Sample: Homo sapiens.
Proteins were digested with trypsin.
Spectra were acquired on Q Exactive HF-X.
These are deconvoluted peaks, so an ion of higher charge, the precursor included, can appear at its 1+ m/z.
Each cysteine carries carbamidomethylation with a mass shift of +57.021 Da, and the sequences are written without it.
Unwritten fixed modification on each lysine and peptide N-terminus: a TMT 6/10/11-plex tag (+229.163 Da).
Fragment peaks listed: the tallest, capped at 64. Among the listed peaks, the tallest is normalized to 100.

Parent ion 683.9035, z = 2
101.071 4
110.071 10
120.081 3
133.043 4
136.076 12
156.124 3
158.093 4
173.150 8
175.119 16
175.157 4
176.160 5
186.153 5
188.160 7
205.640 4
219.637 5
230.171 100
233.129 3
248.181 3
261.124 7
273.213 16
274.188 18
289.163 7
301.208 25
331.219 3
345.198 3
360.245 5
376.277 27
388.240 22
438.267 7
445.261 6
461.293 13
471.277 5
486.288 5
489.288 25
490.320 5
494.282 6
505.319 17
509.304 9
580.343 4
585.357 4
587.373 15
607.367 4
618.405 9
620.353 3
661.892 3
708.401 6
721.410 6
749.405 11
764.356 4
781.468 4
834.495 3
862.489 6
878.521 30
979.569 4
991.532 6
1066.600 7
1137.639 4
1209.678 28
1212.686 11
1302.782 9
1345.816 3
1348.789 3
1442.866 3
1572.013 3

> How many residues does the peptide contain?
8 amino acid residues.

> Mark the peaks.
376.277 -> y(1), 505.319 -> y(2), 618.405 -> y(3), 781.468 -> y(4), 878.521 -> y(5), 979.569 -> y(6), 1066.600 -> y(7), 301.208 -> b(1), 388.240 -> b(2), 489.288 -> b(3), 749.405 -> b(5), 862.489 -> b(6), 991.532 -> b(7), 471.277 -> b(3)-H2O, 273.213 -> a(1), 360.245 -> a(2), 461.293 -> a(3), 721.410 -> a(5), 834.495 -> a(6), 136.076 -> imm. Y, 230.171 -> whole tag

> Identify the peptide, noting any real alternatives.
ASTPYIEK
Confidence: confident

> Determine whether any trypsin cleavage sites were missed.
Count: 0.

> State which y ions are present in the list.
y1, y2, y3, y4, y5, y6 and y7.

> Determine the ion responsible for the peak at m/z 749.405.
The signal at m/z 749.405 corresponds to b(5), namely the first 5 residues (ASTPY), charge 1+.

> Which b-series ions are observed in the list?
b1, b2, b3, b5, b6 and b7.